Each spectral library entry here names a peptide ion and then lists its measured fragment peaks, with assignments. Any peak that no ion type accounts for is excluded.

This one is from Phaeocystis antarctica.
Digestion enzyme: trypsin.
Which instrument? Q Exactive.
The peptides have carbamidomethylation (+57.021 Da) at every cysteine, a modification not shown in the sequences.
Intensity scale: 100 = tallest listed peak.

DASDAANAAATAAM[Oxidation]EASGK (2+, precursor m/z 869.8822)
peak 129.102 I=22 y1-18
peak 130.087 I=7 y1-17
peak 147.113 I=9 y1
peak 159.077 I=31 a2
peak 187.071 I=45 b2
peak 203.068 I=5 SD internal
peak 204.135 I=17 y2
peak 256.093 I=22 b3-18
peak 257.123 I=17 AAN internal
peak 258.109 I=20 DAA internal
peak 274.104 I=41 b3
peak 291.166 I=33 y3
peak 328.163 I=8 AANA internal
peak 345.142 I=24 ASDA internal
peak 348.122 I=7 AM[Oxidation]E internal
peak 362.204 I=25 y4
peak 371.118 I=32 b4-18
peak 389.131 I=26 b4
peak 442.157 I=41 b5-18
peak 460.169 I=39 b5
peak 491.246 I=22 y5
peak 513.196 I=27 b6-18
peak 531.207 I=27 b6
peak 628.219 I=18 b7-17
peak 638.282 I=26 y6
peak 645.324 I=16 y7-64
peak 699.261 I=19 b8-17
peak 709.323 I=34 y7
peak 716.285 I=26 b8
peak 770.293 I=8 b9-17
peak 780.352 I=35 y8
peak 787.316 I=9 b9
peak 817.405 I=33 y9-64
peak 881.402 I=56 y9
peak 888.444 I=51 y10-64
peak 952.442 I=90 y10
peak 959.480 I=45 y11-64
peak 1005.457 I=10 y11-18
peak 1023.479 I=100 y11
peak 1030.511 I=31 y12-64
peak 1094.515 I=37 y12
peak 1144.561 I=42 y13-64
peak 1208.558 I=52 y13
peak 1279.597 I=26 y14
peak 1350.626 I=7 y15
Confidence: confident, 99%